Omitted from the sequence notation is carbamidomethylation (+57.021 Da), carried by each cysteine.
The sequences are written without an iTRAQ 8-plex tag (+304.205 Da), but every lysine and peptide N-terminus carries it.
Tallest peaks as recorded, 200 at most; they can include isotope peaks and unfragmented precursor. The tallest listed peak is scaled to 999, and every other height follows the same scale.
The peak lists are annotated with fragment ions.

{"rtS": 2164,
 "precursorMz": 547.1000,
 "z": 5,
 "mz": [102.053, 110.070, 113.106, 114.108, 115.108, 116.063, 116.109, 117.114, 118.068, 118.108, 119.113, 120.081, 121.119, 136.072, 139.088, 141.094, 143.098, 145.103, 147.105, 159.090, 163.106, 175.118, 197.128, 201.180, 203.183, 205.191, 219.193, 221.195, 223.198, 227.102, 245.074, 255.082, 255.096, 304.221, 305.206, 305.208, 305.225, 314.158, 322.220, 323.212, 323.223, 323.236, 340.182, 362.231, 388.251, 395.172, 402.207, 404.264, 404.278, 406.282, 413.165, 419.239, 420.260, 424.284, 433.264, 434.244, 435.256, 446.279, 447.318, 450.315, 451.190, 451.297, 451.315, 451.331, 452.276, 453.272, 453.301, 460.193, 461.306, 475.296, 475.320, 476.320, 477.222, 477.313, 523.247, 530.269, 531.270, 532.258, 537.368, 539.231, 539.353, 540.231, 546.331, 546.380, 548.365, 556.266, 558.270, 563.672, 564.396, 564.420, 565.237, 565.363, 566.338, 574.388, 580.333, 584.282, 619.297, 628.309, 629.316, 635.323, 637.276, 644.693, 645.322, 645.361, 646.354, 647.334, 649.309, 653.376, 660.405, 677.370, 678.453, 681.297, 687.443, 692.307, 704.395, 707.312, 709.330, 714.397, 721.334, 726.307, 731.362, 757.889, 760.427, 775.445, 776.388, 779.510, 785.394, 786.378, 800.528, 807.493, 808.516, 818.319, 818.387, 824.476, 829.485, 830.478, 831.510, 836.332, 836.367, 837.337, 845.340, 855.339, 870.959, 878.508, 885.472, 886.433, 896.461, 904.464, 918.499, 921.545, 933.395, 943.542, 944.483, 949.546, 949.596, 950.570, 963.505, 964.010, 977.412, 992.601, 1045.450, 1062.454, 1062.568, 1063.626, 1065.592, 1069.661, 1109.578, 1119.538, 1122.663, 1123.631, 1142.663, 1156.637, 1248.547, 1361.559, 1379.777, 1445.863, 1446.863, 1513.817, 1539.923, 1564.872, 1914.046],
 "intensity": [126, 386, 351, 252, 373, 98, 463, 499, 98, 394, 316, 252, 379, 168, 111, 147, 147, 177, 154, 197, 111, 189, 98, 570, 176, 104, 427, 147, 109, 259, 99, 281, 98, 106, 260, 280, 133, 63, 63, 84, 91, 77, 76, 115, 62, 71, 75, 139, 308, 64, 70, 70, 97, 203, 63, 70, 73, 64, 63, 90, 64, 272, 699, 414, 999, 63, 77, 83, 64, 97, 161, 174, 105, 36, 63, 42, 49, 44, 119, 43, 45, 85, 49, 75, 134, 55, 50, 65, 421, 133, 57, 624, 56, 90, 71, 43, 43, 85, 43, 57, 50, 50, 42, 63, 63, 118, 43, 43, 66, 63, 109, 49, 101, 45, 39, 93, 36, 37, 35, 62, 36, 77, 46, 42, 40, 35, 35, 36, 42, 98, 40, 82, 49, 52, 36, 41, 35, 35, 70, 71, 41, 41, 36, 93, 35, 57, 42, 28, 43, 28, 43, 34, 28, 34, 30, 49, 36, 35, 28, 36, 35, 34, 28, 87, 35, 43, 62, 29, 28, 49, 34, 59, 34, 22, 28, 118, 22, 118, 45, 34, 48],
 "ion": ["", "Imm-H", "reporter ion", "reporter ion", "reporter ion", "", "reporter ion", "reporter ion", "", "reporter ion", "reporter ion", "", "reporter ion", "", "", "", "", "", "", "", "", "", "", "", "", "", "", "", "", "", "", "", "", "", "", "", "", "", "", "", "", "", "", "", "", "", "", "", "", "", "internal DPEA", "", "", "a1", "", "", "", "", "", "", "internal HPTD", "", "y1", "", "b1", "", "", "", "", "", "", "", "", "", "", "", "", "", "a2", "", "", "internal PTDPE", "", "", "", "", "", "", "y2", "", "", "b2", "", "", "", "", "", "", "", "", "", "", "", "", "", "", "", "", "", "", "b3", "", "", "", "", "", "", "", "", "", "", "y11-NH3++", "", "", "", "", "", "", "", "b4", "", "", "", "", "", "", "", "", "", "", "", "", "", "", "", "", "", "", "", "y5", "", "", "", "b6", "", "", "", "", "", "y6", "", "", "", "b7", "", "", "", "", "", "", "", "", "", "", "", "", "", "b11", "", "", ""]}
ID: FIIEAANHPTDPEADEILK - probable, 90%
Molecular formula: C109[13C]14H195N29[15N]2O38; Precursor error: -2.0 ppm; Explained intensity: 35%; Backbone bonds with an ion: 11 of 18; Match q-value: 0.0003; Observed mass: 2730.464 Da; Order taken from the database: H8-D11, P12-E13, D15-I17

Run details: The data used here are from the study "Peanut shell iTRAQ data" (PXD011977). Sample organism: Arachis hypogaea. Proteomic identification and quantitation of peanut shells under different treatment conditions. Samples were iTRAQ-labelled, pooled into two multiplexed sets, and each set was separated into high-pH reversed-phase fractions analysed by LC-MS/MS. Sample details: run type: fraction series; material: shell; extract: high-pH reversed-phase peptide fraction; itraq channels: mixed treatment conditions. For digestion, trypsin was used. What were the spectra measured on? TripleTOF 5600.